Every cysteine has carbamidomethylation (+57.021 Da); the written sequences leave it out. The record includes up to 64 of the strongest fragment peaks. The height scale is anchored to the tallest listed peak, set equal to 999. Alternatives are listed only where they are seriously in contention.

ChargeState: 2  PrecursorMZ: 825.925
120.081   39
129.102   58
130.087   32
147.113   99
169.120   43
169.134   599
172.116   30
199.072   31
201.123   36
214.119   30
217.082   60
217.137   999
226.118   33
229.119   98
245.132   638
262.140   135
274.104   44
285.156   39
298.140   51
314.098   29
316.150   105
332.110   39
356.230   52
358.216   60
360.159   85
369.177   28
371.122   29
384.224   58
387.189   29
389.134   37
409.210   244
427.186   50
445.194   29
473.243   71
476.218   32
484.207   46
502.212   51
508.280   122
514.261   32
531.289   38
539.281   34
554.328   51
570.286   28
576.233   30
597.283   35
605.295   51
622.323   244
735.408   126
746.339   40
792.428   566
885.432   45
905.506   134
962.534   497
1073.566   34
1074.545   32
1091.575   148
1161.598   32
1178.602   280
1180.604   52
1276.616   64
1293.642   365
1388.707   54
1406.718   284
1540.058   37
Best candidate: LMLDSEGLGLNVFDK, probability 0.99
PTMs: none; Explained intensity: 82%; Cleavages seen: 13 of 14; Protein: Prohibitin (FUG_LOCUS257758, A0A2H3FTM4); Location: 287-301; Species: Gibberella zeae; Order taken from the database: L1-M2
Peak annotations: 147.11: y1 | 262.14: y2 | 409.21: y3 | 508.28: y4 | 622.32: y5 | 735.41: y6 | 792.43: y7 | 905.51: y8 | 962.53: y9 | 1091.58: y10 | 1178.60: y11 | 1293.64: y12 | 1406.72: y13 | 245.13: b2 | 358.22: b3 | 473.24: b4 | 746.34: b7 | 129.10: y1-H2O | 130.09: y1-NH3 | 605.30: y5-NH3 | 1073.57: y10-H2O | 1074.55: y10-NH3 | 1276.62: y12-NH3 | 1388.71: y13-H2O | 217.14: a2 | 199.07: int(SE-H2O) | 201.12: int(LD-CO) | 214.12: int(NV) | 217.08: int(SE) | 229.12: int(LD) | 274.10: int(SEG) | 285.16: int(GLN) | 298.14: int(LDS-H2O) | 314.10: int(DSE-H2O) | 316.15: int(LDS) | 332.11: int(DSE) | 360.16: int(MLD) | 384.22: int(GLNV) | 387.19: int(SEGL) | 389.13: int(DSEG) | 445.19: int(LDSE) | 476.22: int(NVFD) | 120.08: Imm-F

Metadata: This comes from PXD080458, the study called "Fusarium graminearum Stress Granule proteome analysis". organism=Fusarium graminearum. Peptides were produced with trypsin as the protease. The experiment used Q Exactive as its mass spectrometer.